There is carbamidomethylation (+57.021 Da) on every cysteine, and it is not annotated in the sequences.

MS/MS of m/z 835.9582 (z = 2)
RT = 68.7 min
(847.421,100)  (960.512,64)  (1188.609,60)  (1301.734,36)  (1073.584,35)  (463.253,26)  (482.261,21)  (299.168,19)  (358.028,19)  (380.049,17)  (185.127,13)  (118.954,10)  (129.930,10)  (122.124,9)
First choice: ALQGIDILGQAQTGTGK [fairly high, 90%]
Modified residues: none
Elemental formula: C71H123N21O25
Precursor mass error: +1.2 ppm
Residues the ladder does not order: A1-L2, Q3-I5, G9-Q12, T13-K17
Peak labels: 185.127 (b2) | 299.168 (LQG internal) | 463.253 (y5) | 847.421 (y9) | 960.512 (y10) | 1073.584 (y11) | 1188.609 (y12)

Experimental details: Derived from Staphylococcus aureus. Proteins were subjected to digestion with trypsin. Acquisition instrument: Orbitrap Fusion Lumos.